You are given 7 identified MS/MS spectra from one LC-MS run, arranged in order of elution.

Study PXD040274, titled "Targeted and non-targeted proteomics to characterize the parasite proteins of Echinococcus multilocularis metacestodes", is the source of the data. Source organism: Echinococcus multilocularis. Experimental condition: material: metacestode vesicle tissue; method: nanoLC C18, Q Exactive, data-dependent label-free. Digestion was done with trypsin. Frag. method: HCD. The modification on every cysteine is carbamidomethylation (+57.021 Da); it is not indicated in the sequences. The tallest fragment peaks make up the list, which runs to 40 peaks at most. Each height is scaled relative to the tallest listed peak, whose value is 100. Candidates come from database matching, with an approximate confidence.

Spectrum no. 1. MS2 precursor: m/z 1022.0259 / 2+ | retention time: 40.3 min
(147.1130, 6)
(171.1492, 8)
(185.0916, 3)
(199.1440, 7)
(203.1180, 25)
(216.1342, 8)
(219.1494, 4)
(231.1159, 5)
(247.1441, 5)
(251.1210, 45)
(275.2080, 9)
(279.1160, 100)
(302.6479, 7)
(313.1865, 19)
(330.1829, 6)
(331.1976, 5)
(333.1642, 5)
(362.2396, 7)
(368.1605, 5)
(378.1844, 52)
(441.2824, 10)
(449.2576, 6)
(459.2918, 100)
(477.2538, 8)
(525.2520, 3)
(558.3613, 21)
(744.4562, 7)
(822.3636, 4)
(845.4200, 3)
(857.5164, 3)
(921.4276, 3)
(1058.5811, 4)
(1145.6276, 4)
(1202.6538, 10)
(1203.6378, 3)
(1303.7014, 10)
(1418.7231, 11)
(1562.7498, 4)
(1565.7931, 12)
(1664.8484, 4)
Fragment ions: 459.2918 y(4)+; 279.1160 b(2)+; 378.1844 b(3)+; 251.1210 a(2)+; 558.3613 y(5)+; 313.1865 PSK internal; 1565.7931 y(14)+; 1418.7231 y(13)+; 1202.6538 y(11)+; 441.2824 y(4)-H2O+; 1303.7014 y(12)+; 275.2080 y(2)+; 477.2538 b(4)+; 171.1492 VV-CO internal; 216.1342 SK internal; 362.2396 y(3)+; 199.1440 VV internal; 449.2576 a(4)+; 330.1829 MVV internal; 147.1130 y(1)+; 247.1441 VF internal; 231.1159 MV internal; 219.1494 VF-CO internal; 1145.6276 y(10)+; 1664.8484 y(15)+; 857.5164 y(7)+; 185.0916 PS internal
Peptide matches:
- FMVVFDTGSSNLWVPSKK isolated at M+1 (confidence 99%)
Modifications: none | Stretches of unproven order: F1-M2, S9-N11, L12-W13

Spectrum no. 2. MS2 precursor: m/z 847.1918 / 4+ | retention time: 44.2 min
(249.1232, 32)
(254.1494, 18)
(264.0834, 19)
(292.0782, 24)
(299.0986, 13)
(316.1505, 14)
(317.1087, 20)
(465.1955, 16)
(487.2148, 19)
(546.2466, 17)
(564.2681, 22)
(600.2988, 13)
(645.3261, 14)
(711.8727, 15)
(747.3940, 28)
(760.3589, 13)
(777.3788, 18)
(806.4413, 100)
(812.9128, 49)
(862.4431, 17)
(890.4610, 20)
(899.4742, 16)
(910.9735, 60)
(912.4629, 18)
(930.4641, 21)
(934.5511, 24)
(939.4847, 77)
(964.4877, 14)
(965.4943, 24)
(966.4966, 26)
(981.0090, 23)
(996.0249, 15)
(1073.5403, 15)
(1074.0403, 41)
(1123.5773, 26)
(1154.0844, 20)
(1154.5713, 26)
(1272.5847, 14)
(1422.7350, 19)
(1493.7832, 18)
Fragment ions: 806.4413 y(7)+; 249.1232 b(2)+; 747.3940 y(13)++; 564.2681 b(5)+; 930.4641 b(9)-NH3+; 317.1087 GGSD internal; 890.4610 b(8)+; 1422.7350 y(12)+; 1493.7832 y(13)+; 777.3788 b(7)+; 254.1494 GPV internal; 465.1955 b(4)+; 711.8727 y(12)++; 316.1505 TDV internal; 645.3261 b(6)-H2O+; 760.3589 b(7)-NH3+
Peptide matches:
- TFTDVVNIGIGGSDLGPVM(+15.99)ATNCLKPYATNLK isolated at M+3 (confidence 85%)
- TFTDVVNIGIGGSDLGP(+15.99)VMATNCLKPYATNLK isolated at M+3 (confidence 5%)
The fragments leave the site open.
Modifications: oxidation on M19 | Stretches of unproven order: T1-F2, T3-D4, V6-N7, G9-M19, T21-K25, P26-K32

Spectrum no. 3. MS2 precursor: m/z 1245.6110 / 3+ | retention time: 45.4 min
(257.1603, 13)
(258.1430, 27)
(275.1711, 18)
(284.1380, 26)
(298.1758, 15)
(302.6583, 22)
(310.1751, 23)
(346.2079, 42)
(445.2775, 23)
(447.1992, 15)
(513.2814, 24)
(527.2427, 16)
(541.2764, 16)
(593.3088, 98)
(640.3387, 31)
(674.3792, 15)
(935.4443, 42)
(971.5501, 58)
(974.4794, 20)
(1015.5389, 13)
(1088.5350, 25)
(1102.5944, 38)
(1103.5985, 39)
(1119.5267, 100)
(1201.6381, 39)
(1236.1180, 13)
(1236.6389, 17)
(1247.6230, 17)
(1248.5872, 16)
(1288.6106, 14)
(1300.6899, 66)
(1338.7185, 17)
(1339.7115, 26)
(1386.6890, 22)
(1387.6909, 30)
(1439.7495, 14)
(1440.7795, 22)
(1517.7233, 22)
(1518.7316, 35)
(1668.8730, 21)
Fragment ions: 1119.5267 y(9)+; 593.3088 y(4)+; 1300.6899 b(12)+; 935.4443 y(7)+; 258.1430 ISG internal; 1088.5350 b(10)+; 310.1751 y(2)+; 527.2427 PDTVN internal; 1248.5872 y(10)+; 541.2764 PISGW internal; 447.1992 PWY internal; 298.1758 PIS internal
Peptide matches:
- KVGYNPDTVNIVPISGWVGDNM(+15.99)LEPSPNMPWYK isolated at M+1 (confidence 85%)
Modifications: oxidation on M22 | Stretches of unproven order: K1-N10, I11-V12, P13-L23, P25-S26, P27-M29, P30-W31, Y32-K33

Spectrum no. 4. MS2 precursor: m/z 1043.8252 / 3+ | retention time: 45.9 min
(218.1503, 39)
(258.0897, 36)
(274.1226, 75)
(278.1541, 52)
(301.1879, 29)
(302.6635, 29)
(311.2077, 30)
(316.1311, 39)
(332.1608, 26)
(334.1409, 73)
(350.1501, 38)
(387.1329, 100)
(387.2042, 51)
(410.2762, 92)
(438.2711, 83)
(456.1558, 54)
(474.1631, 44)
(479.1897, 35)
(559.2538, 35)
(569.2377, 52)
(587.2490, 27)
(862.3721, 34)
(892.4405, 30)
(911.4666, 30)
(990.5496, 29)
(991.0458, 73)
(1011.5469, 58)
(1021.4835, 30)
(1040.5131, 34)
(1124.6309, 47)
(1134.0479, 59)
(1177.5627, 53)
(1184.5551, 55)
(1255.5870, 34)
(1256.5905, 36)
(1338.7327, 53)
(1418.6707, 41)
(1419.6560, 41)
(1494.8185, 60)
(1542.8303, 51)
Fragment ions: 387.1329 b(3)+; 1134.0479 y(21)++; 456.1558 b(4)-H2O+; 1177.5627 y(10)+; 569.2377 b(5)-H2O+; 278.1541 y(2)+; 474.1631 b(4)+; 258.0897 b(2)+; 559.2538 a(5)+; 862.3721 b(7)+; 1040.5131 y(9)+; 911.4666 y(8)+; 587.2490 b(5)+; 332.1608 PSF internal
Peptide matches:
- CPESLFQPSFLGMESAGIHESTFNAIMK isolated at M+1 (confidence 90%)
Modifications: only the fixed ones | Stretches of unproven order: C1-P2, F6-Q7, P8-I18, S21-I26, M27-K28

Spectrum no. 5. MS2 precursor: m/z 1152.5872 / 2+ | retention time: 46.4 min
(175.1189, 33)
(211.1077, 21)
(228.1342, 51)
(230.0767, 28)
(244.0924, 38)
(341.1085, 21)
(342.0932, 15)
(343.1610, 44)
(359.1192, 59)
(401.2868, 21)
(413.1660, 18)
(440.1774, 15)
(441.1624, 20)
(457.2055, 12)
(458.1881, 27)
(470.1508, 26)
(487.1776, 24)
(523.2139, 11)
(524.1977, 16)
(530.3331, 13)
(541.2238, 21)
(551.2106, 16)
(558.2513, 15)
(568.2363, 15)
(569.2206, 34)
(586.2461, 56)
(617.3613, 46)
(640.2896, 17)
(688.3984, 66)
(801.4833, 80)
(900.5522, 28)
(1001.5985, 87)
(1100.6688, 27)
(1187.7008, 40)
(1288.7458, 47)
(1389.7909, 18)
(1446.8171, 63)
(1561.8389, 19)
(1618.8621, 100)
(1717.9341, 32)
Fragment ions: 1618.8621 y(16)+; 1001.5985 y(9)+; 801.4833 y(7)+; 688.3984 y(6)+; 1446.8171 y(14)+; 359.1192 DNE internal; 586.2461 b(5)+; 228.1342 b(2)+; 1288.7458 y(12)+; 617.3613 y(5)+; 343.1610 b(3)+; 1187.7008 y(11)+; 244.0924 QD internal; 569.2206 b(5)-NH3+; 175.1189 y(1)+; 1717.9341 y(17)+; 230.0767 DN internal; 900.5522 y(8)+; 458.1881 DNEV internal; 1100.6688 y(10)+; 487.1776 QDNE internal; 341.1085 DNE-H2O internal; 401.2868 y(3)+; 211.1077 b(2)-NH3+; 1561.8389 y(15)+; 1389.7909 y(13)+; 568.2363 b(5)-H2O+; 558.2513 a(5)+; 440.1774 b(4)-NH3+; 530.3331 y(4)+; 457.2055 b(4)+
Peptide matches:
- VQDNEVGDGTTSVTVLASELLR isolated at M+1 (confidence 99%)
Modifications: none | Stretches of unproven order: V1-Q2

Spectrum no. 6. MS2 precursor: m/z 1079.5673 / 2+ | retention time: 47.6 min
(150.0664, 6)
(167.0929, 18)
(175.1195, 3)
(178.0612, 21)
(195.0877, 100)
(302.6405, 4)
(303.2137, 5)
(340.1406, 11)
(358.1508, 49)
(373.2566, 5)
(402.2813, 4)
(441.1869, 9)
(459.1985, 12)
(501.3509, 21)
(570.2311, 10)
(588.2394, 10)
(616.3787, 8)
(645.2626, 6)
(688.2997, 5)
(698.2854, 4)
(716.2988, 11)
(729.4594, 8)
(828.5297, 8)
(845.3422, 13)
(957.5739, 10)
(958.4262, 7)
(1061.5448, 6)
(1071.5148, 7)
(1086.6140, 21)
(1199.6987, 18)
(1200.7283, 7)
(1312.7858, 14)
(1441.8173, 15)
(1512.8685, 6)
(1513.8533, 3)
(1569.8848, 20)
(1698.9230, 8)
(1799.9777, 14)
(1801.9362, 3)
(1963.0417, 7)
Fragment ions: 195.0877 b(2)+; 358.1508 b(3)+; 501.3509 y(4)+; 1086.6140 y(9)+; 1569.8848 y(14)+; 167.0929 a(2)+; 1199.6987 y(10)+; 1441.8173 y(12)+; 1799.9777 y(16)+; 1312.7858 y(11)+; 845.3422 b(8)+; 459.1985 b(4)+; 716.2988 b(7)+; 340.1406 b(3)-H2O+; 570.2311 b(5)-H2O+; 588.2394 b(5)+; 957.5739 y(8)+; 441.1869 b(4)-H2O+; 828.5297 y(7)+; 616.3787 y(5)+; 1698.9230 y(15)+; 729.4594 y(6)+; 1071.5148 b(10)+; 1963.0417 y(17)+; 958.4262 b(9)+; 1512.8685 y(13)+; 645.2626 b(6)+; 303.2137 y(2)+; 688.2997 a(7)+; 698.2854 b(7)-H2O+; 402.2813 y(3)+
Peptide matches:
- GHYTEGAELIEEVLDVVRK isolated at M+1 (confidence 99%)
Modifications: none | Stretches of unproven order: G1-H2, R18-K19

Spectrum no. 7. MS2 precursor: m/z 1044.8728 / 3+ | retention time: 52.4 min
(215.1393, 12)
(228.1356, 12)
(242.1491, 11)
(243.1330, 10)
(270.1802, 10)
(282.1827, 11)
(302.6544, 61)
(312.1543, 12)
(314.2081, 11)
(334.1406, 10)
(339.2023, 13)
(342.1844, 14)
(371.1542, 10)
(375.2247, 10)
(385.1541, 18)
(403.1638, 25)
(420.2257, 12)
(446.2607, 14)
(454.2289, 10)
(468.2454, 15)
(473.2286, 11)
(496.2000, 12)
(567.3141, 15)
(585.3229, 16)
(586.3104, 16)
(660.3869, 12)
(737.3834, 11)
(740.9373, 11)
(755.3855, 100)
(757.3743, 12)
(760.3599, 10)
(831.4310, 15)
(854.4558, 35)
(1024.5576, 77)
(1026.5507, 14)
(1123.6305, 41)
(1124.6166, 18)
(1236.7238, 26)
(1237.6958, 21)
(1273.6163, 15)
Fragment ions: 755.3855 y(6)+; 1024.5576 y(9)+; 1123.6305 y(10)+; 854.4558 y(7)+; 1236.7238 y(11)+; 585.3229 b(6)+; 468.2454 b(5)-H2O+; 567.3141 b(6)-H2O+; 831.4310 b(8)+; 420.2257 y(3)+; 496.2000 PTHC internal; 215.1393 EL-CO internal; 314.2081 b(3)+; 242.1491 LQ internal; 737.3834 y(6)-H2O+; 270.1802 LVG internal; 243.1330 EL internal
Peptide matches:
- TVLDGVVM(+15.99)ELQDCAFTVLVGIVPTHCLK isolated at M+2 (confidence 90%)
Modifications: oxidation on M8 | Stretches of unproven order: T1-L3, D4-V6, V7-M8, E9-V17, G20-I21, P23-H25, C26-K28